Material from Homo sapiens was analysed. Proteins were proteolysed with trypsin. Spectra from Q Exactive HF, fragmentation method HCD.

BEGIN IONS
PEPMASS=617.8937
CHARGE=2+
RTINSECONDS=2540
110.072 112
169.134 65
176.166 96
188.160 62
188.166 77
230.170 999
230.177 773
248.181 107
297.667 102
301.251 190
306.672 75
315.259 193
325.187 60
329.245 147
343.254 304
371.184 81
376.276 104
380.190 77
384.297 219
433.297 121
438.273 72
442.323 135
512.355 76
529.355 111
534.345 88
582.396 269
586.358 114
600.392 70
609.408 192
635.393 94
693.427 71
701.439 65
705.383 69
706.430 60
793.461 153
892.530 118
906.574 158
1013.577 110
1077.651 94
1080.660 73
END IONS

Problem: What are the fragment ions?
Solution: cleaved tag 230.170; a1 315.259; b1 343.254; y1 376.276; y2 433.297; b2 442.323; b3 529.355; y3 534.345; b4 600.392; y4 635.393; b5 701.439; y5 706.430; y6 793.461; y7 892.530

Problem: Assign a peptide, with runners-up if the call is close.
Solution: [TMT6plex]-LVSATTGK[TMT6plex] [confident, 99%]

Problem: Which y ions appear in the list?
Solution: y1, y2, y3, y4, y5, y6 and y7.

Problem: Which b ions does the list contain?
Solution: b1, b2, b3, b4 and b5.

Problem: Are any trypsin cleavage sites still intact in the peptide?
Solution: Count: 0.